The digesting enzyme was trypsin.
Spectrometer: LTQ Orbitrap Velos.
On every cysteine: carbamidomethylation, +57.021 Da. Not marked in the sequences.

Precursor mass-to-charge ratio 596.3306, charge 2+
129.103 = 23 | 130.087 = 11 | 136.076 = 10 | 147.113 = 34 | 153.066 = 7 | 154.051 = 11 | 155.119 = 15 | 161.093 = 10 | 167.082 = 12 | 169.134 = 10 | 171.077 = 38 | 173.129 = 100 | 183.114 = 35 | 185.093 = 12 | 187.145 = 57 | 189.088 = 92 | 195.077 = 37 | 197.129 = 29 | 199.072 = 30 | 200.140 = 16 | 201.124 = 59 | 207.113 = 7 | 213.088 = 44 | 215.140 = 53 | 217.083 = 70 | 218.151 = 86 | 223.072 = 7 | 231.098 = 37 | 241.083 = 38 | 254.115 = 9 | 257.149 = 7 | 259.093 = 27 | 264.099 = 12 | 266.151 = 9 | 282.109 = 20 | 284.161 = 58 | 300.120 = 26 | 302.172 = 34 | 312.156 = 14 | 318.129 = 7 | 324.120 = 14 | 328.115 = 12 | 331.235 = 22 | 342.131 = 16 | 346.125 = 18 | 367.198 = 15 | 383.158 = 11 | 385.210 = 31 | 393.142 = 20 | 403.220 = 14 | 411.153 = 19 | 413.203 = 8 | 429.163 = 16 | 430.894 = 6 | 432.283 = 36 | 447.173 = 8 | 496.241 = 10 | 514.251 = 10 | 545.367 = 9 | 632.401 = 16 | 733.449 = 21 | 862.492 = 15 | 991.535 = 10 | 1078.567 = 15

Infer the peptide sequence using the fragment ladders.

A neutral mass of 1190.647 Da follows from the precursor at m/z 596.3306 with charge 2+.

We read the y series from the C-terminus, starting from water plus a proton (19.018):
y1 147.113: +128.095 = K
y2 218.151: +71.038 = A
y3 331.235: +113.084 = L/I
y4 432.283: +101.048 = T
y5 545.367: +113.084 = L/I
y6 632.401: +87.034 = S
y7 733.449: +101.048 = T
y8 862.492: +129.043 = E
y9 991.535: +129.043 = E
y10 1078.567: +87.032 = S
Gap between the last y ion and the whole peptide (MH+): 113.09 = L/I

This spectrum was matched to LSEETSITIAK, which has a computed mass of 1190.639 Da. The steps do not tell L from I, so the letters chosen there are not shown by the ladders.

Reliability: 0.99
Explained peaks:
ion	m/z
y1	147.113
y2	218.151
y3	331.235
y4	432.283
y5	545.367
y6	632.401
y7	733.449
y8	862.492
y9	991.535
y10	1078.567
b2	201.124
y1-H2O	129.103
y1-NH3	130.087
y2-H2O	200.140
b2-H2O	183.114
b3-H2O	312.156
a2	173.129
a3	302.172
internal ETS-H2O	300.120
internal ETS	318.129
internal SEE-H2O	328.115
internal SEE	346.125
internal TSIT	403.220
internal SEET	447.173